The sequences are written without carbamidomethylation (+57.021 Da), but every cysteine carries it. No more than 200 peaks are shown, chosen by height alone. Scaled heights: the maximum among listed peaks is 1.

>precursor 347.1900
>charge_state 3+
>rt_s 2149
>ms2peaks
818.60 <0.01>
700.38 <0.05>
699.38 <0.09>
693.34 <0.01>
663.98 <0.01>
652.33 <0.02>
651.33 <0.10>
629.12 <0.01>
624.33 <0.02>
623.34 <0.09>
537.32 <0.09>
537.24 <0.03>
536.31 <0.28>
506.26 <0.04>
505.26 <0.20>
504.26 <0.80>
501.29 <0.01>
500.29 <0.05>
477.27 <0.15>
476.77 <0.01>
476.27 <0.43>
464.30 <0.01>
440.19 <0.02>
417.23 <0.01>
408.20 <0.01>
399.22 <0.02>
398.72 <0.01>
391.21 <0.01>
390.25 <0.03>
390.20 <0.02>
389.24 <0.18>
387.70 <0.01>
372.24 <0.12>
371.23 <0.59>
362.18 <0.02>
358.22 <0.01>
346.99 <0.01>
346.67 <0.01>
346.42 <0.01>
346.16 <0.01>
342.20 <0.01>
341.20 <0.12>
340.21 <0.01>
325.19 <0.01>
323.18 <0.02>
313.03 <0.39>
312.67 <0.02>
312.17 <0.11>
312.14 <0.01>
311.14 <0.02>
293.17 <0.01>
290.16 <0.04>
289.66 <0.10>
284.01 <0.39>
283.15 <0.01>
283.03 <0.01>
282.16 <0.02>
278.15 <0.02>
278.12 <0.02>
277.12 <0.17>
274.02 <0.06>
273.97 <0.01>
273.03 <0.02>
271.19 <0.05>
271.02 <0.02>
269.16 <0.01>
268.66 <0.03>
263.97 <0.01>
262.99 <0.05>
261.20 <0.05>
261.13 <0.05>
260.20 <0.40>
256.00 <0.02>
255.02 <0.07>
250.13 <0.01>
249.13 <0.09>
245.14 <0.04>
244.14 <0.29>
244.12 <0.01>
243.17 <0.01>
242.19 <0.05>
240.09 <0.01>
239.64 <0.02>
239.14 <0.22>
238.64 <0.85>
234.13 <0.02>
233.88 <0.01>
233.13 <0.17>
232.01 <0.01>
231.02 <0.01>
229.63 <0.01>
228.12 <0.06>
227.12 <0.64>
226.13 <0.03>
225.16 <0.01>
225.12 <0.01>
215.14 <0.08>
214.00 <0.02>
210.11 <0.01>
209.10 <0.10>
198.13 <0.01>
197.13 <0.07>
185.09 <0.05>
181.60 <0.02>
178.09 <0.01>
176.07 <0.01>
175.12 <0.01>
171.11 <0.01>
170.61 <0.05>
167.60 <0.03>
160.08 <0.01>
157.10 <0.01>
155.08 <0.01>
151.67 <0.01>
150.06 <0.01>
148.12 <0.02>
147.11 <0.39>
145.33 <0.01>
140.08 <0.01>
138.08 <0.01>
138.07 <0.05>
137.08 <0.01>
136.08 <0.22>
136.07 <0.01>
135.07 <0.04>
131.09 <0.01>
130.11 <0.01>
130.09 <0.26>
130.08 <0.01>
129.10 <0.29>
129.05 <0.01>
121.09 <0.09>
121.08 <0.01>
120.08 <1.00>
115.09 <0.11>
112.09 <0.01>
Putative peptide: SRPYFELK - fairly confident, 90%
Modifications: none; Elemental formula: C49H74N12O13; Theoretical neutral mass: 1038.5498 Da; Bond coverage: 6 of 7; Protein: SH3 domain-binding protein 5-like (SH3BP5L, Q7L8J4); Location: 222-229; Organism: Homo sapiens; Observed mass: 1038.548 Da; Order taken from the database: S1-R2
Peak assignments:
147.11,y1
260.20,y2
389.24,y3
536.31,y4
268.66,y4++
699.38,y5
398.72,y6++
244.14,b2
341.20,b3
504.26,b4
651.33,b5
129.10,y1-H2O
130.09,y1-NH3
242.19,y2-H2O
243.17,y2-NH3
371.23,y3-H2O
390.20,y6-NH3++
226.13,b2-H2O
227.12,b2-NH3
323.18,b3-H2O
244.12,b4-NH3++
476.27,a4
623.34,a5
233.13,internal-PY-CO
249.13,internal-FE-CO
261.13,internal-PY
277.12,internal-FE
283.15,internal-YF-CO
311.14,internal-YF
408.20,internal-PYF
417.23,internal-RPY
440.19,internal-YFE
537.24,internal-PYFE
112.09,imm R-NH3
120.08,imm F
136.08,imm Y
121.09,imm F M+1
130.11,y1-H2O M+1
131.09,y1-NH3 M+1
137.08,imm Y M+1
148.12,y1 M+1
228.12,b2-NH3 M+1
234.13,internal-PY-CO M+1
245.14,b2 M+1
250.13,internal-FE-CO M+1
261.20,y2 M+1
269.16,y4++ M+1
278.12,internal-FE M+1
312.14,internal-YF M+1
342.20,b3 M+1
372.24,y3-H2O M+1
390.25,y3 M+1
477.27,a4 M+1
505.26,b4 M+1
506.26,b4 M+2
537.32,y4 M+1
652.33,b5 M+1
700.38,y5 M+1

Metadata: The origin of the sample is Homo sapiens. Proteins were subjected to digestion with trypsin. The experiment used HCD for fragmentation.